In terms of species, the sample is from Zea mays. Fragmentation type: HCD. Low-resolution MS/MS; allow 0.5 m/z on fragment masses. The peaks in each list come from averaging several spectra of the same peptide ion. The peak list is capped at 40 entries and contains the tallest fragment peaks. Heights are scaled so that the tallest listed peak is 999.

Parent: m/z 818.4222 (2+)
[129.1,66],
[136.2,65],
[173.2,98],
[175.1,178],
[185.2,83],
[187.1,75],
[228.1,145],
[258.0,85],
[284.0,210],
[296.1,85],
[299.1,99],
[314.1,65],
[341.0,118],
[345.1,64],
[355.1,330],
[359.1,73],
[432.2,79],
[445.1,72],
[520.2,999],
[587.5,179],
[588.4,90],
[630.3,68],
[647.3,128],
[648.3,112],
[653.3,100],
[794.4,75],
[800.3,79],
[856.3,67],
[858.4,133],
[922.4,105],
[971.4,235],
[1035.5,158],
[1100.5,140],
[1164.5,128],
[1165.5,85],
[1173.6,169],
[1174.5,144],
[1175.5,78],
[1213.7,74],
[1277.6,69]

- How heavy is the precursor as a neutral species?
  Subtract 1.00728 from the m/z and multiply the result by 2: 1634.830 Da.

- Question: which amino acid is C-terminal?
  Arginine (R)

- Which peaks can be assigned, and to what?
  {"175.1": "y1", "432.2": "y4", "647.3": "y6", "794.4": "y7", "922.4": "y8", "1035.5": "y9", "1164.5": "y10", "1277.6": "y11", "359.1": "b4", "228.1": "b3-H2O", "341.0": "b4-H2O", "971.4": "b9-H2O", "1165.5": "y10 iso1"}

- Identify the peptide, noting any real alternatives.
  GTSLLELQM[+15.9949]SQASVR, 99%